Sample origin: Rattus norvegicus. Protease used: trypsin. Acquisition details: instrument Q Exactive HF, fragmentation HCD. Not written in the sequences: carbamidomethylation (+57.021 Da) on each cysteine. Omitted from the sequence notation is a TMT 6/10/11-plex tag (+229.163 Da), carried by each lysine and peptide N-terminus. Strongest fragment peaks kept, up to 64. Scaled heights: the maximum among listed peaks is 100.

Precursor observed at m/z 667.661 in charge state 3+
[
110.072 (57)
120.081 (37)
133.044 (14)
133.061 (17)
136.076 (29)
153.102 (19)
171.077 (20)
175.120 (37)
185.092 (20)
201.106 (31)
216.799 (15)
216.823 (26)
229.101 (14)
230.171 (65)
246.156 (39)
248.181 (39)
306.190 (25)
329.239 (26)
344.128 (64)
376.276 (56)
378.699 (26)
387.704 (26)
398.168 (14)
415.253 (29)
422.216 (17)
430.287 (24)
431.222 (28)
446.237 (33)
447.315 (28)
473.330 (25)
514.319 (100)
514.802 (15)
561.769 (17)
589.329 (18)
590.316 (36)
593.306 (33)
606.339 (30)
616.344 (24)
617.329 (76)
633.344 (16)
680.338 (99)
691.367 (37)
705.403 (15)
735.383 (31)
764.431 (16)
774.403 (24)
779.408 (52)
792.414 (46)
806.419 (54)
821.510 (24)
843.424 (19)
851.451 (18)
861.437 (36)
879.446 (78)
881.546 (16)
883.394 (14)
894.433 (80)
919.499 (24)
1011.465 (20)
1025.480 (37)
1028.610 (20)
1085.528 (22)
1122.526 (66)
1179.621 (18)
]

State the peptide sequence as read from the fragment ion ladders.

The precursor, m/z 667.661 with charge state 3+, has neutral mass 1999.961 Da.

Stepping through the y ions from the C-terminus, beginning from water plus a proton (19.018):
y1 175.120: +156.102 = R
y2 246.156: +71.036 = A
y4 446.237: +200.081 = perhaps A + E (order unknown)
y5 593.306: +147.069 = F
y6 680.338: +87.032 = S
y7 779.408: +99.070 = V
y8 894.433: +115.025 = D
y9 1025.480: +131.047 = M
y10 1122.526: +97.046 = P
Whole peptide (MH+) minus the last y ion: 878.44 = unidentified residues

Here is the b series, read from the N-terminus and starting from a proton (1.007):
b1 329.239: +328.232 = V with the terminal +229.16
b2 430.287: +101.048 = T
b3 590.316: +160.029 = C(+57.02)
b4 691.367: +101.051 = T
b5 792.414: +101.047 = T
b6 879.446: +87.032 = S

Reading, N- to C-terminus: VTCTTSPMDVSF{200.081}AR (unresolved stretches are given as masses).

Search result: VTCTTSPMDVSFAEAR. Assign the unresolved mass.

200.081 = AE (calculated 200.080)
Its calculated mass is 1999.955 Da, and the precursor gives 1999.961.

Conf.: 0.99
Interpreted peaks: 680.338 (y(6)) | 894.433 (y(8)) | 879.446 (b(6)) | 1122.526 (y(10)) | 230.171 (intact tag) | 344.128 (int. PMD) | 779.408 (y(7)) | 792.414 (b(5)) | 246.156 (y(2)) | 175.120 (y(1)) | 120.081 (immonium F) | 1025.480 (y(9)) | 691.367 (b(4)) | 590.316 (b(3)) | 861.437 (b(6)-18) | 593.306 (y(5)) | 446.237 (y(4)) | 329.239 (b(1)) | 774.403 (b(5)-18) | 430.287 (b(2)) | 851.451 (a(6)) | 561.769 (y(10)^2) | 133.044 (immonium C(cam))